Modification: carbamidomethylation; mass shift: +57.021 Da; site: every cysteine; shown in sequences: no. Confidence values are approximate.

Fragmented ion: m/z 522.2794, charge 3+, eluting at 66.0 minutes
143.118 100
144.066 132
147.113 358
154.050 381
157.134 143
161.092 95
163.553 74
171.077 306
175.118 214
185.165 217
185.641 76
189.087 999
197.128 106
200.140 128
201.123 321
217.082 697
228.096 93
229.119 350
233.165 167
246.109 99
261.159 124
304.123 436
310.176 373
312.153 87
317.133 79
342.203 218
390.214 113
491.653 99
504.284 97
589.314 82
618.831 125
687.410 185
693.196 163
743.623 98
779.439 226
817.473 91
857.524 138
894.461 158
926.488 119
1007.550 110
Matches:
#1 SEIDLLDIRAEYK 99%
Chemical formula: C69H113N17O24 | Calculated monoisotopic mass: 1563.8144 Da | Intensity explained: 41% | Bond coverage: 6 of 12 | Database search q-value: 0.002 | Source protein: Annexin A11 (ANXA11, P27214) | Taxon: Bos taurus
Peak labels:
m/z 147.113: y1
m/z 189.087: a2
m/z 217.082: b2
m/z 310.176: y2
m/z 312.153: b3-H2O
m/z 342.203: internal-IDL
m/z 504.284: y8++
m/z 779.439: y6
m/z 894.461: y7
m/z 1007.550: y8

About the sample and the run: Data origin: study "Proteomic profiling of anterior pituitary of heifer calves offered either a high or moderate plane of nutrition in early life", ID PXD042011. Species sampled: Bos taurus. The sample: material: anterior pituitary; time: 21 weeks of age. The protease used was trypsin. Acquisition details: instrument Q Exactive HF, fragmentation HCD.